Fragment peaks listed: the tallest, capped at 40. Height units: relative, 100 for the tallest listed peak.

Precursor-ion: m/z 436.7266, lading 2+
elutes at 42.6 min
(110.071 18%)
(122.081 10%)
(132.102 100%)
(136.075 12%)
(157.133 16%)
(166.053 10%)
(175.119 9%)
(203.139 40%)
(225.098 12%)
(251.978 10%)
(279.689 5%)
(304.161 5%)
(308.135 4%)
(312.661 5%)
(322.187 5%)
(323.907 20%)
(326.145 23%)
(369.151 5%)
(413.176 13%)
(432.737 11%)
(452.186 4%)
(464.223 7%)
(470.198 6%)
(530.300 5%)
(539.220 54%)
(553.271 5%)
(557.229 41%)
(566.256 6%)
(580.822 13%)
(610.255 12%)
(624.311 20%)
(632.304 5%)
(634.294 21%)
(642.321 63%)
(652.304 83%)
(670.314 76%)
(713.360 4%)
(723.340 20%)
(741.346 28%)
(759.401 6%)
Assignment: TSHSGSLAL
How sure: near certain, 99%
Elemental formula: C36H61N11O14 | Monoisotopic mass: 871.4399 Da | Intensity explained: 73% | Cleavages seen: 6 of 8 | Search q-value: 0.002 | Organism: Homo sapiens | Observed mass: 871.439 Da | Stretches of unproven order: T1-H3
Fragment matches:
(110.071 18%) [Imm-H]
(122.081 10%) [unknown]
(132.102 100%) [y1+]
(136.075 12%) [unknown]
(157.133 16%) [unknown]
(166.053 10%) [unknown]
(175.119 9%) [unknown]
(203.139 40%) [y2+]
(225.098 12%) [SH internal]
(251.978 10%) [unknown]
(279.689 5%) [unknown]
(304.161 5%) [unknown]
(308.135 4%) [b3-H2O+]
(312.661 5%) [unknown]
(322.187 5%) [unknown]
(323.907 20%) [unknown]
(326.145 23%) [b3+]
(369.151 5%) [SHSG internal]
(413.176 13%) [b4+]
(432.737 11%) [unknown]
(452.186 4%) [b5-H2O+]
(464.223 7%) [unknown]
(470.198 6%) [b5+]
(530.300 5%) [unknown]
(539.220 54%) [b6-H2O+]
(553.271 5%) [unknown]
(557.229 41%) [b6+]
(566.256 6%) [unknown]
(580.822 13%) [unknown]
(610.255 12%) [unknown]
(624.311 20%) [unknown]
(632.304 5%) [unknown]
(634.294 21%) [unknown]
(642.321 63%) [a7+]
(652.304 83%) [b7-H2O+]
(670.314 76%) [b7+]
(713.360 4%) [a8+]
(723.340 20%) [b8-H2O+]
(741.346 28%) [b8+]
(759.401 6%) [unknown]

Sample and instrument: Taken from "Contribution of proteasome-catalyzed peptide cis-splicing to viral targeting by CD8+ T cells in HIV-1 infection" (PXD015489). Sampled organism(s): Homo sapiens. The study asks whether proteasome-catalyzed peptide cis-splicing generates HLA class I-bound HIV-1 epitopes on infected cells. HLA-I peptides were immunoprecipitated from HIV-1-infected and uninfected human cell lines (C8166 T cells and CD4.221 single HLA allele transfectants) and sequenced de novo by LC-MS/MS to find spliced viral peptides. Sample conditions: strain: CD4.221 HLA-C*03:03 transfectant; material: B cell line cells; treatment: HIV-1 NL4-3 infection; extract: HLA class I-bound peptides (W6/32 immunoprecipitation). The workflow contained no protease digestion step. The instrument in this experiment was Orbitrap Fusion Lumos.